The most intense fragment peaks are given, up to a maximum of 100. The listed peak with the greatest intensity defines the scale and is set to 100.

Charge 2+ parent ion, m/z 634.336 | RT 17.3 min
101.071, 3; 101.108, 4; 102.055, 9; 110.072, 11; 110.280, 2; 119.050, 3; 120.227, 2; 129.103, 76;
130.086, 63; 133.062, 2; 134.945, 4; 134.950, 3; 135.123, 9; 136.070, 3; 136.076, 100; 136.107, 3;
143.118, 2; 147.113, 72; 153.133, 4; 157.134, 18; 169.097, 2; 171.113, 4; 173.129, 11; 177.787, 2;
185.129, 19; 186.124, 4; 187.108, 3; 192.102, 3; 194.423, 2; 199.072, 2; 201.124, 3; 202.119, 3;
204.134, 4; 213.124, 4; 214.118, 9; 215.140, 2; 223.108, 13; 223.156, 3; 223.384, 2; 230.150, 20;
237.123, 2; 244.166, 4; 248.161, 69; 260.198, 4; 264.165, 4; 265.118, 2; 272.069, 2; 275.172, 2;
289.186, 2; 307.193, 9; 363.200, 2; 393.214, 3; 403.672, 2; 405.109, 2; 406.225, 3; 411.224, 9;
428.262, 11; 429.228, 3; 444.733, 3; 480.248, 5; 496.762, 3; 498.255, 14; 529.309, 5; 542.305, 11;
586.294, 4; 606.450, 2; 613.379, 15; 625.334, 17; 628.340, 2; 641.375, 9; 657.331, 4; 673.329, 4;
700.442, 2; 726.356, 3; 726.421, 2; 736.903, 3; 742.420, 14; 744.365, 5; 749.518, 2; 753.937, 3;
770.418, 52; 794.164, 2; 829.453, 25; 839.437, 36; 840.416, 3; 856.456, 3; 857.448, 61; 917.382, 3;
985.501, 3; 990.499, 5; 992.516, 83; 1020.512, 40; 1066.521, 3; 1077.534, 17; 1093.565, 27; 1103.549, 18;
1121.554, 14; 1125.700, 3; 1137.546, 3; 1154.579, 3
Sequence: LASRNVESYTK (very strong)
Calculated mass: 1266.6568 Da
Matched intensity: 80%
Backbone bonds with an ion: 9 of 10
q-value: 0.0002
Peak identities: 147.113 y1 | 248.161 y2 | 411.224 y3 | 498.255 y4 | 840.416 y7 | 1154.579 y10 | 185.129 b2 | 428.262 b4 | 542.305 b5 | 641.375 b6 | 770.418 b7 | 857.448 b8 | 429.228 b8^2 | 1020.512 b9 | 1121.554 b10 | 129.103 y1-18 | 130.086 y1-17 | 230.150 y2-18 | 393.214 y3-18 | 480.248 y4-18 | 1066.521 y9-17 | 1137.546 y10-17 | 839.437 b8-18 | 1103.549 b10-18 | 157.134 a2 | 244.166 a3 | 613.379 a6 | 742.420 a7 | 829.453 a8 | 992.516 a9 | 1093.565 a10 | 625.334 precursor-18^2 | 186.124 int NV-28 | 214.118 int NV | 237.123 int YT-28 | 265.118 int YT | 101.108 Imm-K | 102.055 Imm-E | 136.076 Imm-Y

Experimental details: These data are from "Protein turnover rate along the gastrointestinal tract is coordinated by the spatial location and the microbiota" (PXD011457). Sample from Mus musculus. Epithelial cells were lysed in boiling SDS buffer, digested with LysC by FASP and fractionated by SAX into pH fractions. Mucus samples were prepared by FASP with guanidinium chloride. Analysis was by nanoLC-MS/MS on a Q Exactive. Fragmentation method: HCD.